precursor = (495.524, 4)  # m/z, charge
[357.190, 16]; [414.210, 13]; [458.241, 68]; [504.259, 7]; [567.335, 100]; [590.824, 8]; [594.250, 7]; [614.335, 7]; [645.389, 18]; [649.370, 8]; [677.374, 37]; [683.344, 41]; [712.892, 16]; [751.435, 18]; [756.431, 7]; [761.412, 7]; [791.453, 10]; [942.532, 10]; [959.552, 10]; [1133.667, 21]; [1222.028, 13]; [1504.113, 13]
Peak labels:
567.335: y9²⁺
458.241: b4
683.344: b7
677.374: y11²⁺
1133.667: y9
357.190: b3
712.892: y12²⁺
761.412: y13²⁺
Proposed sequence: RAETPAGYPC(+57.02)IR(+14.02)PIHVK (confidence 0.35)
Observed mass: 1978.067 Da

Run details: The sample is from Arabidopsis thaliana. In vivo substrate trapping of the chloroplast chaperone CLPC1 in Arabidopsis thaliana. Rosette leaf extracts from plants expressing STREPII-tagged CLPC1 wild type or a Walker B trap mutant were affinity purified and analysed by gel-slice LC-MS/MS to find enriched interactors. Strep-Tactin XT affinity purification, SDS-PAGE, 6 gel slices per lane, in-gel trypsin digestion, nanoLC C18 100 min gradient, Q Exactive data-dependent MS/MS. Conditions of this sample: material: rosette leaf, StrepTactin affinity eluate. Digestion protease: trypsin. The instrument was Q Exactive.